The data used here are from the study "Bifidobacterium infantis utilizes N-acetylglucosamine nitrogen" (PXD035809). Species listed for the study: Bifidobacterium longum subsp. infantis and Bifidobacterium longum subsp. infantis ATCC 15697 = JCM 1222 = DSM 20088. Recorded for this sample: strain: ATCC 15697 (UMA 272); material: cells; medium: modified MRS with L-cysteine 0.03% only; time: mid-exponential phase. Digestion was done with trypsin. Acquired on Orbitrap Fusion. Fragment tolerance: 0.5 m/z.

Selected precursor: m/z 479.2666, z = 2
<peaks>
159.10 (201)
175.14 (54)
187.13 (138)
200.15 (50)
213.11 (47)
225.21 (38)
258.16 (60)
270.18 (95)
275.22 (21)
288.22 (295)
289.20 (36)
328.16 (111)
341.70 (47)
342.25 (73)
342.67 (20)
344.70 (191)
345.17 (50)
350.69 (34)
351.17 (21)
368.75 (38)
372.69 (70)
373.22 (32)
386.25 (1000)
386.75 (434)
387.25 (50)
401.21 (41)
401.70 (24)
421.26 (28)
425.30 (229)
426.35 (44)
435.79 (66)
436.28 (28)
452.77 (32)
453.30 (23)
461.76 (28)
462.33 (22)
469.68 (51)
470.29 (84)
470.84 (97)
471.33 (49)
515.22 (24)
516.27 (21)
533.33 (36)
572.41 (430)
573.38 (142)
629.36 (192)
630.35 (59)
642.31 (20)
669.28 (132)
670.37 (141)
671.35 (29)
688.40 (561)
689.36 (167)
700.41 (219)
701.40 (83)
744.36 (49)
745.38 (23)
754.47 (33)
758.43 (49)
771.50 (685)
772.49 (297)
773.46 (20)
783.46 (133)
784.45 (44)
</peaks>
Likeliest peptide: SVAQFHLR - near certain, 99%
PTMs: none
Elemental formula: C43H68N14O11
Calculated mass: 956.5192 Da
Intensity explained: 60%
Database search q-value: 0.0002
Protein match: Large ribosomal subunit protein uL5 (rplE, B7GNC8)
Position in protein: 83-90
Measured neutral mass: 956.519 Da
Residues the ladder does not order: none
Annotated peaks: 175.14 y1, 288.22 y2, 425.30 y3, 572.41 y4, 700.41 y5, 771.50 y6, 435.79 y7^2, 187.13 b2, 258.16 b3, 386.25 b4, 533.33 b5, 670.37 b6, 783.46 b7, 270.18 y2-H2O, 754.47 y6-NH3, 515.22 b5-H2O, 159.10 a2, 470.29 parent-H2O^2, 426.35 y3 13C, 573.38 y4 13C, 671.35 b6 13C, 701.40 y5 13C, 772.49 y6 13C, 784.45 b7 13C